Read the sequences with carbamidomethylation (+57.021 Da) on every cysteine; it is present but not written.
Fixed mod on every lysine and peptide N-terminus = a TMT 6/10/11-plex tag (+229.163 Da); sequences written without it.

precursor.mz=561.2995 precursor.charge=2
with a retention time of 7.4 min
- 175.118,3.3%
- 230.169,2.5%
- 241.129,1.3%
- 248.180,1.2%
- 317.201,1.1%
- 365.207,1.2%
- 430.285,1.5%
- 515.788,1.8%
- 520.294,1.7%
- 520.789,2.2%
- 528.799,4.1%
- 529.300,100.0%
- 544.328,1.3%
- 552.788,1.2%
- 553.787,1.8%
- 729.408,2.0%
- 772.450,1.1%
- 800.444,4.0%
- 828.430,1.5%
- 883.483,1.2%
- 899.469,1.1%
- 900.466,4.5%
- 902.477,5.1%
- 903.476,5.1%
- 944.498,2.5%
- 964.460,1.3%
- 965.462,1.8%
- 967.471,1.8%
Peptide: SINQGAM[Oxidation]R
Assignment confidence: 0.90
Modifications: oxidation on M7
Calculated monoisotopic mass: 1120.5862 Da
Precursor mass error: -1.5 ppm
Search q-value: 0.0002
Protein's organism: Chaetomium thermophilum
Order taken from the database: Q4-G5
Identified fragments:
529.300: prec-CH4SO 2+
800.444: b6
175.118: y1
230.169: whole tag
729.408: b5
430.285: b2
544.328: b3
552.788: prec-NH3 2+
883.483: b7-CH4SO
317.201: b1
772.450: a6

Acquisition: This one is from Thermochaetoides thermophila. The sample: strain: CGMCC 3.17990; material: mycelium; medium: CCM medium; time: 3 days growth; temperature: 30, 50 and 55 °C mixed in one TMT set; fraction: 10. Protease for the digest: trypsin. The instrument in this experiment was Q Exactive Plus; ions were fragmented by HCD.